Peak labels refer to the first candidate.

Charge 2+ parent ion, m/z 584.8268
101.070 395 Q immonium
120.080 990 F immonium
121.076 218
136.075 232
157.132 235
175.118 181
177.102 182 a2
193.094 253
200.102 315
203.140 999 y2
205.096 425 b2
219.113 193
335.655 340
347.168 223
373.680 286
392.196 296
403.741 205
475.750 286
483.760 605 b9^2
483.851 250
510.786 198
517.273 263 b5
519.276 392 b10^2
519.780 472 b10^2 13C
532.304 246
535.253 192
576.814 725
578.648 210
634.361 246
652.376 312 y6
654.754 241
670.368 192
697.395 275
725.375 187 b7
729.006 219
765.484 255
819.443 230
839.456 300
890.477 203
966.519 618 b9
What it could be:
* FGAQLAHIQAL, probability 98%
Mods: none; Formula: C54H85N15O14; Precursor mass error: -0.9 ppm; Explained intensity: 45%; Taxon: Homo sapiens; Residues whose order the peaks leave open: F1-G2, A3-L5, A6-H7, I8-Q9

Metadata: Derived from Homo sapiens. Sample details: strain: HepaRG; material: differentiated HepaRG cells. Digestion of the proteins employed trypsin. Analysis was carried out on 6550 iFunnel Q-TOF LC/MS.